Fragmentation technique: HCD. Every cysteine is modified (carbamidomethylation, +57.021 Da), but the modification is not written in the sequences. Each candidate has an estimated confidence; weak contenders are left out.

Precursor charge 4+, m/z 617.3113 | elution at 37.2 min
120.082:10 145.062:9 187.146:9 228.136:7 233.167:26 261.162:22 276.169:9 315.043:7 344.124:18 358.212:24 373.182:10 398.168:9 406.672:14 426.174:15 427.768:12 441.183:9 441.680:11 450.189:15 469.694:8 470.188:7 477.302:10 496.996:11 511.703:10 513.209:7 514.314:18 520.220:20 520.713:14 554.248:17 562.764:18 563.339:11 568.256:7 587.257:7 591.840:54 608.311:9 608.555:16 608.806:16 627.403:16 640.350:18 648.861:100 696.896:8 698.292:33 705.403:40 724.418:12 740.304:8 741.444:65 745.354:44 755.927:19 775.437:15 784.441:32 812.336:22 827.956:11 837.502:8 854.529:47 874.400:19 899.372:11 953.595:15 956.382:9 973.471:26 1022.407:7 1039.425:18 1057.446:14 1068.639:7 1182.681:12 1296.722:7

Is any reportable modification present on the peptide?
Negative.

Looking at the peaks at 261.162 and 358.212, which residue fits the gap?
A residue mass of 97.053, that of proline (P), matches the observed gap of 97.050.

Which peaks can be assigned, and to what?
261.162 is y2, 358.212 is y3, 514.314 is y4, 627.403 is y5, 741.444 is y6, 854.529 is y7, 427.768 is y7²⁺, 953.595 is y8, 477.302 is y8²⁺, 1068.639 is y9, 1182.681 is y11, 591.840 is y11²⁺, 1296.722 is y12, 648.861 is y12²⁺, 705.403 is y13²⁺, 755.927 is y14²⁺, 784.441 is y15²⁺, 827.956 is y16²⁺, 145.062 is b2, 426.174 is b5, 513.209 is b6, 698.292 is b8, 812.336 is b9, 406.672 is b9²⁺, 899.372 is b10, 450.189 is b10²⁺, 956.382 is b11, 1057.446 is b12, 724.418 is y6-NH3, 837.502 is y7-NH3, 640.350 is y12-NH3²⁺, 696.896 is y13-NH3²⁺, 775.437 is y15-H2O²⁺, 441.183 is b10-H2O²⁺, 441.680 is b10-NH3²⁺, 469.694 is b11-H2O²⁺, 470.188 is b11-NH3²⁺, 1039.425 is b12-H2O, 520.220 is b12-H2O²⁺, 520.713 is b12-NH3²⁺, 228.136 is LN internal, 344.124 is NGGD internal

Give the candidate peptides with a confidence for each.
SGGSHSGQNSGTLNGGDVINLRPNK (0.99)

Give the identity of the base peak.
At m/z 648.861 the ion is y12²⁺, which denotes the last 12 residues (NGGDVINLRPNK), charge 2+.

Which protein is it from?
Ras-related protein Rab-23 (RAB23, Q9ULC3), residues 197 to 221.